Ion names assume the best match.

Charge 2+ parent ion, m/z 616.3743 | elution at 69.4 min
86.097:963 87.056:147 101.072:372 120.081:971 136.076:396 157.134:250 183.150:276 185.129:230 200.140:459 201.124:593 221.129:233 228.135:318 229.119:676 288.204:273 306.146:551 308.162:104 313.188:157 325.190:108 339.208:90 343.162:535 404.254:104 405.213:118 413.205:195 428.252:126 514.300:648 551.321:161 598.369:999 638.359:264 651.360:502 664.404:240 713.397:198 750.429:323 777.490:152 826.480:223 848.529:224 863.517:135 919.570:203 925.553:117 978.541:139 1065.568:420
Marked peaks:
86.097 → L/I immonium
101.072 → Q immonium
120.081 → F immonium
157.134 → a_2
185.129 → b_2
313.188 → b_3
404.254 → y_4
405.213 → int(FIGS)
551.321 → y_5
664.404 → y_6
777.490 → y_7
848.529 → y_8
919.570 → y_9
Leading candidate: LAQAAILFIGSK
Confidence in the match: confident, 99%
Modifications: none; Calculated mass: 1230.7336 Da; Cleavages seen: 7 of 11; From protein: Calcium-dependent protein kinase 1 (CDPK1, P62344); Location: 356-367; Neutral mass: 1230.734 Da

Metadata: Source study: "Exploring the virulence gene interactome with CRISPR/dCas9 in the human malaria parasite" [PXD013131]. Organism: Plasmodium falciparum 3D7. Formaldehyde cross-linked ring-stage parasites, nuclear chromatin sonicated, anti-HA immunoprecipitation of dCas9-3HA, on-bead trypsin/LysC digestion, C18 StageTip desalting; nanoLC-MS/MS data-dependent label-free on Q Exactive HF-X. Sample details: strain: 3D7. Digestion enzyme: trypsin. For these measurements the instrument was Q Exactive HF-X and fragmentation was done by HCD.